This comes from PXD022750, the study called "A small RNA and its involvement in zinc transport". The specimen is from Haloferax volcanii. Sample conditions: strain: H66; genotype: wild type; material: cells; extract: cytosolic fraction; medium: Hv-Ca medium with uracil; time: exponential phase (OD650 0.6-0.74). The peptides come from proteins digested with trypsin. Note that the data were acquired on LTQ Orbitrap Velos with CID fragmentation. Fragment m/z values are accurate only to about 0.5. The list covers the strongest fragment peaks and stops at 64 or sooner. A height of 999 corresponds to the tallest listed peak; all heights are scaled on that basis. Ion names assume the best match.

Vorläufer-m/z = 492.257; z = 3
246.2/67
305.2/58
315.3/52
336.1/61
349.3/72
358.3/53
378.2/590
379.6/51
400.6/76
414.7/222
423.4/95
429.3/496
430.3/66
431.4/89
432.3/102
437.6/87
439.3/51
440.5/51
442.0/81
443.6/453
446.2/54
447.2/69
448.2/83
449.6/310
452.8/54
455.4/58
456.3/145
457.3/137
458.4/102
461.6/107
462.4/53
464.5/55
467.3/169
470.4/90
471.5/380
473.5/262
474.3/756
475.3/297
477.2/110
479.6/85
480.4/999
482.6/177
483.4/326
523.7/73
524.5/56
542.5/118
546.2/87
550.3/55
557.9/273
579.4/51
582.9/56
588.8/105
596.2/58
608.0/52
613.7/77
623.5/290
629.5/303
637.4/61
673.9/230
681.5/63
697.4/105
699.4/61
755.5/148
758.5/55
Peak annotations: y3 +NPK = 358.3; y4 +L = 471.5; y5 +A = 542.5; y6 +S = 629.5; y7 +E = 758.5; y10²⁺ +DKI = 557.9; y11²⁺ +M = 623.5; y12²⁺ +T = 673.9; y13³⁺ +A = 473.5; b9²⁺ = 467.3
Best hit: GATMDKIESALNPK - confident
Modified residues: none
Calculated mass: 1473.7497 Da
Bonds covered: 9 of 13
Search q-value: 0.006
Protein: Uncharacterized protein (JK351_19775, A0A8T5CJA7)
Residues: 158-171
Measured neutral mass: 1473.749 Da